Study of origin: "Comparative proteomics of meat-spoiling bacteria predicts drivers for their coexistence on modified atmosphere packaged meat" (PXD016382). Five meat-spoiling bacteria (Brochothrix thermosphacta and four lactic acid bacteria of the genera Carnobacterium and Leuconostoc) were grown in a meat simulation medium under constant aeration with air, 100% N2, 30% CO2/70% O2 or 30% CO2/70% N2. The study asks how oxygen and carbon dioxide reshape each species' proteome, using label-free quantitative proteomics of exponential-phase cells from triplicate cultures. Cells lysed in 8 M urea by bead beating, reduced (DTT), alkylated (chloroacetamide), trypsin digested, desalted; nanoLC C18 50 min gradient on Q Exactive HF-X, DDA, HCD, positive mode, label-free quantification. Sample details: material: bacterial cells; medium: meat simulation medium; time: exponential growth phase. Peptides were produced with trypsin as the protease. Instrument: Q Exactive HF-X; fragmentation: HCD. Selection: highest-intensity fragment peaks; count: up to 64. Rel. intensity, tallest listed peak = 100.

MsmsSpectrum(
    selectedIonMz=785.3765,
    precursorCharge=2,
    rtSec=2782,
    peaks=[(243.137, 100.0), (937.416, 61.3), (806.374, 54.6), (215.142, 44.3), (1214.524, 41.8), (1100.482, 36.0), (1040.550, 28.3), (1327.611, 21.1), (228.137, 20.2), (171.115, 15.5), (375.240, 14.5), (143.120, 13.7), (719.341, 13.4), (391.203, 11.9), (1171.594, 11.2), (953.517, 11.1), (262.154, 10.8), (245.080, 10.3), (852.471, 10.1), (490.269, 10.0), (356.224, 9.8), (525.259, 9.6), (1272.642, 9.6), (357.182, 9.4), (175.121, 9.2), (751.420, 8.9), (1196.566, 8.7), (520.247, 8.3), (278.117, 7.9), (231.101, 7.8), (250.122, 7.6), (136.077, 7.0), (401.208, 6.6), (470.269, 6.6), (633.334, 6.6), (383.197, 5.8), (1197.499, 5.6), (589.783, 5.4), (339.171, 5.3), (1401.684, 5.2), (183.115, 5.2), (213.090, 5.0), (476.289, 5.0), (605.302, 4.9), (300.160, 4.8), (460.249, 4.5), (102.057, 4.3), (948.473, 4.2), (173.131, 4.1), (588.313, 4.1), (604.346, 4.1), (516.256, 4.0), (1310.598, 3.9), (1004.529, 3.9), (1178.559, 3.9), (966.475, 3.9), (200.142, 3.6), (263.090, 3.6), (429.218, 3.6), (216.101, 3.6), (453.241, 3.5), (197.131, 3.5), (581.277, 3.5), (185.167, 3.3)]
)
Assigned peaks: {"243.137": "b2", "937.416": "y8", "806.374": "y7", "215.142": "a2", "1214.524": "y10", "1100.482": "y9", "1327.611": "y11", "228.137": "IN internal", "375.240": "y3", "719.341": "y6", "391.203": "INY internal", "262.154": "y2", "490.269": "y4", "356.224": "b3", "357.182": "EIN internal", "175.121": "y1", "520.247": "EINY internal", "278.117": "NY internal", "250.122": "NY-CO internal", "136.077": "Imm-Y", "470.269": "b4", "633.334": "b5", "1197.499": "y10-NH3", "339.171": "EIN-H2O internal", "605.302": "y5", "102.057": "Imm-E", "200.142": "IN-CO internal", "453.241": "b4-NH3"}
Ranking: {"IEINYMSNDDLSR": "firm"}
Mods: none
Elemental formula: C65H104N18O25S
Monoisotopic mass: 1568.7141 Da
Precursor error: +15.5 ppm
Backbone bonds with an ion: 11 of 12
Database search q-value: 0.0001
Measured neutral mass: 1568.738 Da
Order taken from the database: I1-E2